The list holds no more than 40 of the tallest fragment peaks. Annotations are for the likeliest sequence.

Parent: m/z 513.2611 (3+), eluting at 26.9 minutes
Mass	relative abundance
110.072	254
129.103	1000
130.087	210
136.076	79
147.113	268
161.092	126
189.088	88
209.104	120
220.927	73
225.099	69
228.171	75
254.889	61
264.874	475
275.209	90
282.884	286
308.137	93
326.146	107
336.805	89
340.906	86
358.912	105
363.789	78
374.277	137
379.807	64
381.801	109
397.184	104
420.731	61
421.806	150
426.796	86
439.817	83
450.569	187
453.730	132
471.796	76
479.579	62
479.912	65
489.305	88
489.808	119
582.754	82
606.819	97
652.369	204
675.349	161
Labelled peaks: 147.113 = y1, 275.209 = y2, 374.277 = y3, 489.305 = y4, 652.369 = y5, 606.819 = y10++, 675.349 = y11++, 450.569 = y11+++, 479.579 = y12+++, 189.088 = b2, 326.146 = b3, 397.184 = b4, 582.754 = b10++, 129.103 = y1-H2O, 130.087 = y1-NH3, 308.137 = b3-H2O, 161.092 = a2, 110.072 = imm. H, 136.076 = imm. Y, 479.912 = y12+++ isotope
Candidates:
  TSHAMTEKYDVKK - near certain, 99%
Modified residues: none; Formula: C66H108N18O22S; Share of listed intensity explained: 59%; Cleavages seen: 9 of 12; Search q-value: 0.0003; Observed mass: 1536.761 Da

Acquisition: The study's record names Leishmania tarentolae and Trypanosoma cruzi strain CL Brener. The protein sample was treated with trypsin for digestion. Instrument: Q Exactive.